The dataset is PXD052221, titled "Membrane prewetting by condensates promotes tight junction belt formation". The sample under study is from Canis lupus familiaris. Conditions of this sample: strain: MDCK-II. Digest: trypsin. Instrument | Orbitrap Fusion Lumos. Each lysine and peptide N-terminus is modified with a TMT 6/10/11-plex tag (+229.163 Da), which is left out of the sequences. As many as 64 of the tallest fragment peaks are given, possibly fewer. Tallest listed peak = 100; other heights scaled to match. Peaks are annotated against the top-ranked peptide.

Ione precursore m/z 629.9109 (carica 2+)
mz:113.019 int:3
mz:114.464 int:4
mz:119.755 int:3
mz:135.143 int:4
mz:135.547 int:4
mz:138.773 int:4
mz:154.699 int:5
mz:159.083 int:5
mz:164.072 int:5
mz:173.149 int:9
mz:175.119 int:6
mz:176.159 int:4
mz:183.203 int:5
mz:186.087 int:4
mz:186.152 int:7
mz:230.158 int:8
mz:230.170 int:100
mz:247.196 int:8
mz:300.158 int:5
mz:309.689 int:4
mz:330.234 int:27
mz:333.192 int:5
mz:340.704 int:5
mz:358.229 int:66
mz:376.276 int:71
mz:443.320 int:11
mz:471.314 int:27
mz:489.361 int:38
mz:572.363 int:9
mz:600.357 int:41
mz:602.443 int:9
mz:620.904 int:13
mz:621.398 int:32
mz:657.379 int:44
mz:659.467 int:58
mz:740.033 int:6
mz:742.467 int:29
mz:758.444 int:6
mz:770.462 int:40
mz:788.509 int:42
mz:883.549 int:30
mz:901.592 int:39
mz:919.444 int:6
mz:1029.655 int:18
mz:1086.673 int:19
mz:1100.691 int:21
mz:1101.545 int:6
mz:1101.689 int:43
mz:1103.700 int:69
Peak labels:
y1 +K	376.276
y2 +L	489.361
y3 +I	602.443
y4 +G	659.467
y4++	330.234
y5 +E	788.509
y6 +L	901.592
b1 +Q	358.229
b2 +L	471.314
b3 +E	600.357
b4 +G	657.379
b5 +I	770.462
b6 +L	883.549
a2	443.320
a3	572.363
a5	742.467
prec-H2O++	620.904
prec-NH3++	621.398
int LEG	300.158
intact tag	230.170
Best hit: QLEGILK
Confidence in the match: firm
Bonds covered: 6 of 6; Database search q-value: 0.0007; Residues whose order the peaks leave open: none